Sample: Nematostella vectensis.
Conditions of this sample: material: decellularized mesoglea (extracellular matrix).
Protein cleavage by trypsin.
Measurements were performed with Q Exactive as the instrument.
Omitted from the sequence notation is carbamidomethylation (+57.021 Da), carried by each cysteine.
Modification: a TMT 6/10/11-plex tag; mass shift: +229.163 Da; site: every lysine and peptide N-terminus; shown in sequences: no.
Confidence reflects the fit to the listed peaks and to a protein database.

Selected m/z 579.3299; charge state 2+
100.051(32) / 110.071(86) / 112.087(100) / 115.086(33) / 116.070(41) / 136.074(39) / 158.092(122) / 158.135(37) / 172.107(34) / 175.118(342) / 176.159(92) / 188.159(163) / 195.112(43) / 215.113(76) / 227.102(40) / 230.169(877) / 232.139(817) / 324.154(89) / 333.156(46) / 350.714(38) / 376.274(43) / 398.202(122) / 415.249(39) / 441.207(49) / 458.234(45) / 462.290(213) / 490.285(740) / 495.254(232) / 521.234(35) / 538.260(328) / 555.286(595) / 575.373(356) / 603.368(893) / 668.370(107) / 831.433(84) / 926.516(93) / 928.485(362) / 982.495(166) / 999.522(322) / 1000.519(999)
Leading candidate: PYIPPEGR
Match confidence: very high, 99%
PTMs: only the fixed ones
Elemental formula: C51[13C]4H85N12[15N]O14
Precursor error: +0.8 ppm
Explained intensity: 67%
Organism: Nematostella vectensis
Neutral mass: 1156.645 Da
Fragment ions:
  112.087 imm R-NH3
  136.074 imm Y
  158.092 y1-NH3
  175.118 y1
  195.112 PP internal
  215.113 y2-NH3
  227.102 PE internal
  230.169 whole tag
  232.139 y2
  324.154 PPE internal
  441.207 y4-NH3
  458.234 y4
  462.290 a2
  490.285 b2
  538.260 y5-NH3
  555.286 y5
  575.373 a3
  603.368 b3
  668.370 y6
  831.433 y7
  926.516 b6